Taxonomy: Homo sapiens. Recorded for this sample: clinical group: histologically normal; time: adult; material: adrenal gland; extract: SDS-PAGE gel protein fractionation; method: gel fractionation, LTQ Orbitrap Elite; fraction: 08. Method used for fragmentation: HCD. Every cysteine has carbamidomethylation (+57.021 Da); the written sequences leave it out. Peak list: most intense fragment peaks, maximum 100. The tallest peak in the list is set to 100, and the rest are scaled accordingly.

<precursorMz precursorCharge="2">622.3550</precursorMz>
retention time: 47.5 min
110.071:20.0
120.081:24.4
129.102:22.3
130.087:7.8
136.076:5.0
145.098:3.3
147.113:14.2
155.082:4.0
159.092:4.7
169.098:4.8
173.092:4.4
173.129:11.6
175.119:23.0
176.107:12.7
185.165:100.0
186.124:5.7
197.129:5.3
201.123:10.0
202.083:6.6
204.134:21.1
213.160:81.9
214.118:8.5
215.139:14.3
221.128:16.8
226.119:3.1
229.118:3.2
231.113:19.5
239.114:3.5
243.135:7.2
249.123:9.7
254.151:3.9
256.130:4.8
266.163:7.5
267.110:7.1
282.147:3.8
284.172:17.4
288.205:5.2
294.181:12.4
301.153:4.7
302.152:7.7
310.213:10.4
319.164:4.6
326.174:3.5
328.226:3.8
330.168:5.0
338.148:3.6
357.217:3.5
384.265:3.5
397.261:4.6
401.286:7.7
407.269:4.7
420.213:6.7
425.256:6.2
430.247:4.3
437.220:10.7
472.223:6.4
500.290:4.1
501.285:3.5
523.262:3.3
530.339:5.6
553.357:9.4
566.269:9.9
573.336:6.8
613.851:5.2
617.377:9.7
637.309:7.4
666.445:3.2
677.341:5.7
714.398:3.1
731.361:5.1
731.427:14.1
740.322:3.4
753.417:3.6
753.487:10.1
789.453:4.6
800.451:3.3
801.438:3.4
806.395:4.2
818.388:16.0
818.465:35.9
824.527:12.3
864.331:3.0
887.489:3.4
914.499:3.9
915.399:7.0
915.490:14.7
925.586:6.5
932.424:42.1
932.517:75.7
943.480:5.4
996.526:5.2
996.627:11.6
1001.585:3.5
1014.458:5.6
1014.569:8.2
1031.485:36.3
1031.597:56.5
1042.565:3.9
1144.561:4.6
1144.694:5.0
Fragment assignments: 175.119 is y1; 185.165 is a2; 213.160 is b2; 288.205 is y2; 301.153 is internal VNS; 330.168 is internal SEL; 384.265 is y3-NH3; 401.286 is y3; 530.339 is y4; 613.851 is p-NH3 2+
Candidate: VLVNSNSELIR, probability 95%
Mods: none; Formula: C53H94N16O18; Error: +1.8 ppm; Observed mass: 1242.695 Da; Order taken from the database: V1-L2, V3-S7